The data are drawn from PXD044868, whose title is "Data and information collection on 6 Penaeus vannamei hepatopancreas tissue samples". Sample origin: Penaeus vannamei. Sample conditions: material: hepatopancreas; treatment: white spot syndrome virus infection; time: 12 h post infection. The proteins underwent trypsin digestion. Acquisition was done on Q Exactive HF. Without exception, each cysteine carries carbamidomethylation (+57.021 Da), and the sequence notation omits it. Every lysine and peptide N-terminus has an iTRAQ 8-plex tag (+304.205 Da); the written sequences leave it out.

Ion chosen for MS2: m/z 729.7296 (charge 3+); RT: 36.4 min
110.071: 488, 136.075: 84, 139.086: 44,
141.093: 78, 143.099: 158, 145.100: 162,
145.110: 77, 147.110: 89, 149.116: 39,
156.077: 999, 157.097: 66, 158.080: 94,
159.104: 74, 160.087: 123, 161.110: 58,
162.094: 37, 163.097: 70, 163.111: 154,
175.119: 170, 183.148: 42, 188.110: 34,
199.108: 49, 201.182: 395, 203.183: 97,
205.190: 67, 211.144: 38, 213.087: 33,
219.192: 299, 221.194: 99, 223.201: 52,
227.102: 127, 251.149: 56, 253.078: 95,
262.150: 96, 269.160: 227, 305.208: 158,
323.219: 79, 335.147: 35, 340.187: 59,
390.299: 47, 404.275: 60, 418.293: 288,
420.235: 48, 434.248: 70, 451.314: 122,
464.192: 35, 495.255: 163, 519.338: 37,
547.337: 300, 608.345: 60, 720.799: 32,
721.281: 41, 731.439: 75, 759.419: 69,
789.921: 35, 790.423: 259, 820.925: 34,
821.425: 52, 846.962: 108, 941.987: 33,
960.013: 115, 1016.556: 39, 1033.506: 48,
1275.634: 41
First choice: LEPDEGKSDLPELH, high
Formula: C82[13C]14H155N23[15N]2O32; Theoretical neutral mass: 2186.1680 Da; Error: -0.5 ppm; Matched intensity: 50%; Bonds covered: 7 of 13; Source protein: Putative ATP-binding cassette sub-family E member 1 (C7M84_002340, A0A423TR64); Position in protein: 404-417; Species: Penaeus vannamei; Neutral mass: 2186.167 Da; Residues whose order the peaks leave open: P3-D4, E5-D9, P11-E12
Assigned peaks: 110.071 = Imm-H, 156.077 = y1, 183.148 = internal LP-CO, 199.108 = internal EP-CO, 211.144 = internal LP, 213.087 = internal PD, 227.102 = internal EP, 251.149 = y2-H2O, 269.160 = y2, 340.187 = internal LPE, 390.299 = a1, 418.293 = b1, 495.255 = y4, 519.338 = a2, 547.337 = b2, 608.345 = y5, 759.419 = b4, 790.423 = b9^2+, 820.925 = y12^2+, 821.425 = y12^2+ isotope, 846.962 = b10^2+, 960.013 = b12^2+, 1016.556 = b13^2+